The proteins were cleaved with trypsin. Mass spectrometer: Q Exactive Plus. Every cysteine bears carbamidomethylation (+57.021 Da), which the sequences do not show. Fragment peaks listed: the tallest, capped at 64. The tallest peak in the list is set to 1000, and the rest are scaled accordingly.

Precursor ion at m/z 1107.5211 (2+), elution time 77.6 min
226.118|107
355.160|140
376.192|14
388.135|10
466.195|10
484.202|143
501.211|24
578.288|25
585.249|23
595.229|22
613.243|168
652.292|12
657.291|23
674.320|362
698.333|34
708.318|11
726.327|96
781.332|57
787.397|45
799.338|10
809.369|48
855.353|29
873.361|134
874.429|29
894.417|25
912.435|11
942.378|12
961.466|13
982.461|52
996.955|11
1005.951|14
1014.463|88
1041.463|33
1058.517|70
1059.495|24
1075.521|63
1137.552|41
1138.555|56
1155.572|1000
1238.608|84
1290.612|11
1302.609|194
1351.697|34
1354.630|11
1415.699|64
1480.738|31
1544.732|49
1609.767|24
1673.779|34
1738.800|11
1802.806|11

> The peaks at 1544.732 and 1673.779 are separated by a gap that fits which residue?
The residue matching the gap of 129.047 is glutamate (E), residue mass 129.043.

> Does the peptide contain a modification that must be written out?
Yes, it bears oxidation on M9.

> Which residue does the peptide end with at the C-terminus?
Residue: arginine (R).

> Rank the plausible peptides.
1) SVPQEEEIM(+15.99)PPSSLPSNNSR 0.99

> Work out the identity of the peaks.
{"y3": 376.192, "y6": 674.320, "y7": 787.397, "y8": 874.429, "y9": 961.466, "y10": 1058.517, "y11": 1155.572, "y11(2+)": 578.288, "y12": 1302.609, "y13": 1415.699, "y14": 1544.732, "y15": 1673.779, "y16": 1802.806, "y18(2+)": 1014.463, "b7": 799.338, "b8": 912.435, "y6-NH3": 657.291, "y11-H2O": 1137.552, "y11-NH3": 1138.555, "y12-CH4SO": 1238.608, "y13-CH4SO": 1351.697, "y14-CH4SO": 1480.738, "y15-CH4SO": 1609.767, "y18-CH4SO(2+)": 982.461, "y18-NH3(2+)": 1005.951, "b6-H2O": 652.292, "b7-H2O": 781.332, "b8-H2O": 894.417, "b9-H2O": 1041.463, "prec-CH4SO(2+)": 1075.521, "PQ internal": 226.118, "PQE internal": 355.160, "EEE internal": 388.135, "PQEE internal": 484.202, "PQEEE internal": 613.243, "PQEEEI internal": 726.327}

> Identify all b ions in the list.
b7 and b8.

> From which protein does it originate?
Fragile X messenger ribonucleoprotein 1 (Fmr1, P35922), residues 325 to 344.

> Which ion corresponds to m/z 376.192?
You are looking at y3 at m/z 376.192, which corresponds to the last 3 residues (NSR), charge 1+.